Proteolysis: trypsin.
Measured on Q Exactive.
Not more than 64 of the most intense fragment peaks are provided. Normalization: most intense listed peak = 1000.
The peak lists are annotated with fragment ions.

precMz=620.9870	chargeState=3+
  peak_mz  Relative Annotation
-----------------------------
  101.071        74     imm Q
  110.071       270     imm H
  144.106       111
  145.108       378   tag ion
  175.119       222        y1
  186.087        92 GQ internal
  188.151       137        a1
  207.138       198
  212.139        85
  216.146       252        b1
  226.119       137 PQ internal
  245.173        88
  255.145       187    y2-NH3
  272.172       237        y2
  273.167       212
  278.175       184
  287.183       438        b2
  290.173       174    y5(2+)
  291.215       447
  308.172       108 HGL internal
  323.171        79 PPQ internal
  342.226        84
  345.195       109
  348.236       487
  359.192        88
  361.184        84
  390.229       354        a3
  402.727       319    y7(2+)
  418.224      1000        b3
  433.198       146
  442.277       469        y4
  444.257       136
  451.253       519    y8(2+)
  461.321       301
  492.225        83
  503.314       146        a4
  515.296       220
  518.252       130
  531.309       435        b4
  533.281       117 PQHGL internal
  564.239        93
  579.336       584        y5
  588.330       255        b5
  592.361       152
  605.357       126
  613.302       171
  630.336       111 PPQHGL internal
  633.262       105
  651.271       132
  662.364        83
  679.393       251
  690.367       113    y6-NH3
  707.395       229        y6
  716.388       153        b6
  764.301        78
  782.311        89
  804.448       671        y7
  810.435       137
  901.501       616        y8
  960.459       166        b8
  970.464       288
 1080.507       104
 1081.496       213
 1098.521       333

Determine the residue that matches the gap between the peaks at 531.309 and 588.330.
Taking the difference yields 57.021, in agreement with glycine (G), residue mass 57.021.

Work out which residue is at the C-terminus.
R, arginine.

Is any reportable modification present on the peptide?
Yes, modified as follows: an iTRAQ 4-plex tag on the N-terminus.

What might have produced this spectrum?
1. [iTRAQ4plex]-AAMLGQEDPPQHGLPR (very strong, 99%)

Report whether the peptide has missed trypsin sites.
It has none.

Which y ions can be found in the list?
y1, y2, y4, y5, y6, y7 and y8.

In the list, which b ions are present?
b1, b2, b3, b4, b5, b6 and b8.

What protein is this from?
Fatty acid synthase (Fasn, P19096), residues 1160 to 1175.